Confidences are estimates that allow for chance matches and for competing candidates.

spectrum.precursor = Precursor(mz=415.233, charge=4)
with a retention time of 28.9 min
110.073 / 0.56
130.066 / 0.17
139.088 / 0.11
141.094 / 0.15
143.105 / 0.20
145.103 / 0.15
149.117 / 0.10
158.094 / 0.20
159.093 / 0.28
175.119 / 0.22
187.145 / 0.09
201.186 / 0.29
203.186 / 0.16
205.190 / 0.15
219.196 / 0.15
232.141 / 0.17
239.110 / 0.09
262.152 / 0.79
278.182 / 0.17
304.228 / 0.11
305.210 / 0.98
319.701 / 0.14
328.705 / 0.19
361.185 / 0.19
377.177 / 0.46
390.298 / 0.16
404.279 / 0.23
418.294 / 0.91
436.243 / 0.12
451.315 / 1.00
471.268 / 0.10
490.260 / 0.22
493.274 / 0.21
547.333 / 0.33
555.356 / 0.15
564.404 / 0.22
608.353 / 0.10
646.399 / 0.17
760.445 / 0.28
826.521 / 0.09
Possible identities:
  (+304.21)-LHTLGDNLLDSR [very strong, 99%]
Formula: C64[13C]7H120N21[15N]O23
Theoretical neutral mass: 1656.9102 Da
Explained intensity: 51%
Backbone bonds with an ion: 9 of 11
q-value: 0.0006
Protein's organism: Felis catus
Assignments:
110.073	Imm-H
158.094	y1-NH3
175.119	y1
262.152	y2
278.182	b2(2+)
305.210	tag ion
319.701	b3-H2O(2+)
328.705	b3(2+)
377.177	y3
390.298	a1
418.294	b1
471.268	b6(2+)
490.260	y4
555.356	b2
826.521	b5

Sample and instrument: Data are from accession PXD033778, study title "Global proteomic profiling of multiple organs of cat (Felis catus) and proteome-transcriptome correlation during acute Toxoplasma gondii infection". The sample was obtained from Felis catus. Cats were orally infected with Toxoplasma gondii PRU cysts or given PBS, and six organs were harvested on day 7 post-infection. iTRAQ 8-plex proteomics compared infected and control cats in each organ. Sample conditions: time: 7 days post-infection. The peptides result from digestion with trypsin. Measurements were performed with TripleTOF 5600 as the instrument.